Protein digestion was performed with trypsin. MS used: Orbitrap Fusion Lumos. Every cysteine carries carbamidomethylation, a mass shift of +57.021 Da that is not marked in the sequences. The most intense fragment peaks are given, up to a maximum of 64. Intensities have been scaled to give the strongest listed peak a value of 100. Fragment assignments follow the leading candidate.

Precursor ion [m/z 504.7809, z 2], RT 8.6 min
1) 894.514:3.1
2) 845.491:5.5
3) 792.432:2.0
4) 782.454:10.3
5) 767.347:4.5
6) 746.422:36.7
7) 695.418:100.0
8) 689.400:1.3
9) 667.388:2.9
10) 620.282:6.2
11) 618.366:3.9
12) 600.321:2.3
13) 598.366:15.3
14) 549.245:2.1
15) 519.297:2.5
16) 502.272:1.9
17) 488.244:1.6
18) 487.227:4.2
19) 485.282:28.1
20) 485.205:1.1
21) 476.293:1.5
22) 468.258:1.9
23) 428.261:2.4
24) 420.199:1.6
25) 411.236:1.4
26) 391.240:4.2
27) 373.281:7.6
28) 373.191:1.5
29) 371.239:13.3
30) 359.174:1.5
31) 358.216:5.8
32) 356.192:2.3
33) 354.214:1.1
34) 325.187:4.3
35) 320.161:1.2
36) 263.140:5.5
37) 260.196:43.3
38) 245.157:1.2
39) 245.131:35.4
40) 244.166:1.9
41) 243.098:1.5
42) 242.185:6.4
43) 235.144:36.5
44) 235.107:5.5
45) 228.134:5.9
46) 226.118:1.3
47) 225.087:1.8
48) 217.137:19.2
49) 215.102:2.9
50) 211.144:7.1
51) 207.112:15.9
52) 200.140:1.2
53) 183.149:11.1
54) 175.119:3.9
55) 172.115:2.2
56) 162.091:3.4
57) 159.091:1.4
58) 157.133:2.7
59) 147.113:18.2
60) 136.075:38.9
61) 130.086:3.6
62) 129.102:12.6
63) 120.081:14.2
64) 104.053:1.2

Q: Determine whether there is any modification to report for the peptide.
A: No, there is none to report.

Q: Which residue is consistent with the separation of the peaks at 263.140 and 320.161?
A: A residue mass of 57.021, that of glycine (G), matches the observed gap of 57.021.

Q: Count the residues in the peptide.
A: Peptide length = 9 residues.

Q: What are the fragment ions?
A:
- y2, 260.196
- immonium Y, 136.075
- y7, 746.422
- a2, 235.144
- b2-H2O, 245.131
- y1, 147.113
- y1-H2O, 129.102
- y2-H2O, 242.185
- int VQ, 228.134
- b2, 263.140
- y8, 845.491
- y3, 391.240
- y5, 618.366
- y1-NH3, 130.086
- y4, 519.297
- int GAVQ, 356.192
- b6-H2O, 600.321
- y4-NH3, 502.272
- int VQM, 359.174
- b4-H2O, 373.191
- y6, 689.400
- immonium M, 104.053
- int VQ-CO, 200.140
- b3, 320.161

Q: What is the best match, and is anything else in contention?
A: YVGAVQMLK, 0.99

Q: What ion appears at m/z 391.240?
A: The peak at m/z 391.240 is the ion y3, which here means the last 3 residues (MLK), charge 1+.

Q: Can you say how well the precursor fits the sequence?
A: Calc. m/z 504.7810, error -0.1 ppm.